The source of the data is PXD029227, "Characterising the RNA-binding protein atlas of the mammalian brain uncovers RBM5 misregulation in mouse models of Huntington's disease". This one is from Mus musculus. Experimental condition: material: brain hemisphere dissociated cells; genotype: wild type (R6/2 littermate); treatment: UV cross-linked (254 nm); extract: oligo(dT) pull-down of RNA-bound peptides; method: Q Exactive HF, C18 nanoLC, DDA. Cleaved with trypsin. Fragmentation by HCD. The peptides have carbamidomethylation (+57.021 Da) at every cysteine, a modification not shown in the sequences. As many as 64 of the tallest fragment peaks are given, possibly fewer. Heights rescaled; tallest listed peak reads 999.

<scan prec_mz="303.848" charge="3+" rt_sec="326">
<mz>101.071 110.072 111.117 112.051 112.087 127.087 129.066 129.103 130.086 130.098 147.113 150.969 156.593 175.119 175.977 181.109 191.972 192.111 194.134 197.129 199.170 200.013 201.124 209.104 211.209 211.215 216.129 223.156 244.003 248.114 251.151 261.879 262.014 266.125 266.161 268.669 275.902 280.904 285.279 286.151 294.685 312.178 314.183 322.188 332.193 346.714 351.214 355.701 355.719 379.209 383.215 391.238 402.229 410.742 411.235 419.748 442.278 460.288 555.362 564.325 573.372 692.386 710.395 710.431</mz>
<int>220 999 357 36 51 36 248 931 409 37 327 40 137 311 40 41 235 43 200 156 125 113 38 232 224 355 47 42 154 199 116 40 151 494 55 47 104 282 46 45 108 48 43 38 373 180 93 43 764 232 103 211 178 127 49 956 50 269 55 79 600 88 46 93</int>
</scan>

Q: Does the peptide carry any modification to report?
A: Negative.

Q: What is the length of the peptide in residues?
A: Length: 10 residues.

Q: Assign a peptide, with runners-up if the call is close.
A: AGAHLKGGAK, 99%

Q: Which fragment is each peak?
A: y_1 (147.11) | y_4 (332.19) | y_5 (460.29) | y_6 (573.37) | y_7 (710.43) | y_7^2+ (355.72) | y_8^2+ (391.24) | y_9^2+ (419.75) | b_2 (129.07) | b_8 (692.39) | y_1-H2O (129.10) | y_1-NH3 (130.09) | y_2-NH3 (201.12) | y_4-H2O (314.18) | y_9-NH3^2+ (411.24) | a_2 (101.07) | internal AH-CO (181.11) | internal AH (209.10) | internal HL-CO (223.16) | internal HL (251.15) | internal GAH (266.13) | internal AHL (322.19) | internal GAHL (379.21) | Imm-H (110.07)

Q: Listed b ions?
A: b2 and b8.

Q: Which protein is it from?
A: Glyceraldehyde-3-phosphate dehydrogenase (Gapdh, P16858), residues 106 to 115 (shared; other genes: 3).